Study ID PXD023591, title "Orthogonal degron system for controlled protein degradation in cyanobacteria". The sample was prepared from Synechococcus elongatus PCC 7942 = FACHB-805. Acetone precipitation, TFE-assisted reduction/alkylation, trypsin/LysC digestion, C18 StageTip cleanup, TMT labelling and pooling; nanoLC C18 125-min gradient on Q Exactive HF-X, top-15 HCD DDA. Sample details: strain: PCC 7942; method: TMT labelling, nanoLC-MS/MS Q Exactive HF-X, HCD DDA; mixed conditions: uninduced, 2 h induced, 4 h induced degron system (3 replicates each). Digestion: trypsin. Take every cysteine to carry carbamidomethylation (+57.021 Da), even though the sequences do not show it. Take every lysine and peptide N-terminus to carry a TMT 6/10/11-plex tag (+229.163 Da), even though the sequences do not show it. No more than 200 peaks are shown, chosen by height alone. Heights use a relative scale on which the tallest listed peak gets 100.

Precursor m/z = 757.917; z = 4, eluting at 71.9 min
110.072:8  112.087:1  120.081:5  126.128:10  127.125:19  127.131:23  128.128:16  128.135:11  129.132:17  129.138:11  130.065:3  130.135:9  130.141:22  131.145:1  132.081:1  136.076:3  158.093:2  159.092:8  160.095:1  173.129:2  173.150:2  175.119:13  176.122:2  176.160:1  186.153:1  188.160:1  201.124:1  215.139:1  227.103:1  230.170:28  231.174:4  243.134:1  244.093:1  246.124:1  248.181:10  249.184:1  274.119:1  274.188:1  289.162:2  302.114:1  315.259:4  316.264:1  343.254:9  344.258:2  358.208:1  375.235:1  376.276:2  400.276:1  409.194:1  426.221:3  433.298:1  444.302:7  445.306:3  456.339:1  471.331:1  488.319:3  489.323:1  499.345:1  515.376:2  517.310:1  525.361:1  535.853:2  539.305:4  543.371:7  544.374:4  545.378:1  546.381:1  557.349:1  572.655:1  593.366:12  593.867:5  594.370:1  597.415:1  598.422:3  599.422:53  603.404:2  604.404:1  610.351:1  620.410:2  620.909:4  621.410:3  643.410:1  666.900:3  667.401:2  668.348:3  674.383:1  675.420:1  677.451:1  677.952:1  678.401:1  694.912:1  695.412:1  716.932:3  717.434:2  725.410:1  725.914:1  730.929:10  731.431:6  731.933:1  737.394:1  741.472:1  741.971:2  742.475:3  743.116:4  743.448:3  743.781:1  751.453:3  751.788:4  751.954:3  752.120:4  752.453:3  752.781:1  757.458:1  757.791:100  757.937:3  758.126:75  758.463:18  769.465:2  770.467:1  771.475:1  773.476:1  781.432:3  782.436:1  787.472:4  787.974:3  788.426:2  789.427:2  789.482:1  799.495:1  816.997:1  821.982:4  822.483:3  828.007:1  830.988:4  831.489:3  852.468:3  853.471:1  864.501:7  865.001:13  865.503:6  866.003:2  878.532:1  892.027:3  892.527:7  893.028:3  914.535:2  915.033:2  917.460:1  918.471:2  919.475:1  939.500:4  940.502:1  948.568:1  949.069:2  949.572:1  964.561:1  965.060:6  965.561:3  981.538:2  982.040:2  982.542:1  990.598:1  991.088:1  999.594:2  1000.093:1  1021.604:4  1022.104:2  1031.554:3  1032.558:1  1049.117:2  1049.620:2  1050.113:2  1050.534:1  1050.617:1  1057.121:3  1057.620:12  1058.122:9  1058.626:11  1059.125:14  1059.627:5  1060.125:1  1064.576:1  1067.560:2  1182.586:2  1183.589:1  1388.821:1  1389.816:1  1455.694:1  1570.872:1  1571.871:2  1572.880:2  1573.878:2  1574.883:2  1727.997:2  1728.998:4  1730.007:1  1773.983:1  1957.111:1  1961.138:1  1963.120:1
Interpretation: LLQKEDFQLSWDQSALELHNR, probability 99%
Mods: only the fixed ones | Bond coverage: 19 of 20 | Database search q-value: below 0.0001 | Protein match: Methionyl-tRNA formyltransferase (fmt, Q31LC9) | Location: 205-225 | Organism: Synechococcus elongatus | Measured neutral mass: 3027.639 Da
Peak assignments: 175.119 -> y1, 289.162 -> y2, 426.221 -> y3, 539.305 -> y4, 668.348 -> y5, 781.432 -> y6, 852.468 -> y7, 939.500 -> y8, 1067.560 -> y9, 1182.586 -> y10, 1455.694 -> y12, 343.254 -> b1, 456.339 -> b2, 471.331 -> b4^2+, 535.853 -> b5^2+, 593.366 -> b6^2+, 666.900 -> b7^2+, 730.929 -> b8^2+, 787.472 -> b9^2+, 830.988 -> b10^2+, 981.538 -> b12^2+, 158.093 -> y1-17, 409.194 -> y3-17, 1050.534 -> y9-17, 821.982 -> b10-18^2+, 315.259 -> a1, 110.072 -> H immonium, 112.087 -> R-17 immonium, 120.081 -> F immonium, 159.092 -> W immonium, 230.170 -> whole tag, 126.128 -> tag reporter, 127.125 -> tag reporter, 127.131 -> tag reporter, 128.128 -> tag reporter, 128.135 -> tag reporter, 129.132 -> tag reporter, 129.138 -> tag reporter, 130.135 -> tag reporter, 130.141 -> tag reporter, 131.145 -> tag reporter, 160.095 -> W immonium iso1, 176.122 -> y1 iso1, 231.174 -> whole tag iso1, 316.264 -> a1 iso1, 344.258 -> b1 iso1, 593.867 -> b6^2+ iso1, 594.370 -> b6^2+ iso2, 667.401 -> b7^2+ iso1, 731.431 -> b8^2+ iso1, 731.933 -> b8^2+ iso2, 782.436 -> y6 iso1, 787.974 -> b9^2+ iso1, 822.483 -> b10-18^2+ iso1, 831.489 -> b10^2+ iso1, 853.471 -> y7 iso1, 940.502 -> y8 iso1, 982.040 -> b12^2+ iso1, 982.542 -> b12^2+ iso2, 1183.589 -> y10 iso1